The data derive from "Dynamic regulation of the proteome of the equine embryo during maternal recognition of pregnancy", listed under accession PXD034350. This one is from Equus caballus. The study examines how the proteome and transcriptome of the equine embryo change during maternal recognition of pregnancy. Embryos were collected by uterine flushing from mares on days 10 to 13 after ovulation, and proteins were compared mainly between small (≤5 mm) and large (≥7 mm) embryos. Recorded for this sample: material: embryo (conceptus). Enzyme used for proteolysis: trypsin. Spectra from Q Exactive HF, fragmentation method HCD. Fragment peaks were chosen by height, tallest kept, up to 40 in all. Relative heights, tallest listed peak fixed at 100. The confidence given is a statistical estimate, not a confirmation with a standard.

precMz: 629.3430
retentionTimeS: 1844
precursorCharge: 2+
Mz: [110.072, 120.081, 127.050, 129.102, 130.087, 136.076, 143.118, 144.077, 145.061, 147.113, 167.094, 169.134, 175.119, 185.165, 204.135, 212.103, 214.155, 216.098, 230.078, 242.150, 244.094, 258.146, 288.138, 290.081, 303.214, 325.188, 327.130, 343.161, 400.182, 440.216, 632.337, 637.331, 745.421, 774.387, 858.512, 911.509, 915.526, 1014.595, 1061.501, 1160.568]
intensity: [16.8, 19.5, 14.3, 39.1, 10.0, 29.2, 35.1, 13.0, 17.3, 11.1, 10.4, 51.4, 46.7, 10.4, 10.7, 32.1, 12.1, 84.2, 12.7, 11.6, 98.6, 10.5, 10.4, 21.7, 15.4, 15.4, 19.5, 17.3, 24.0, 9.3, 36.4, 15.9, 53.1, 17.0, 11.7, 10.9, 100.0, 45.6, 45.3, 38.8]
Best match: D(cam)AVGILAEEKR, about even; (cam)-DAVGILAEEKR, less likely
The peaks do not settle the modification site.
Neutral mass: 1256.671 Da
Assignments under the best match:
915.526: y8
244.094: b2
216.098: a2
745.421: y6
175.119: y1
1014.595: y9
632.337: y5
400.182: b4
145.061: a1
343.161: b3
303.214: y2
858.512: y7
258.146: int. EK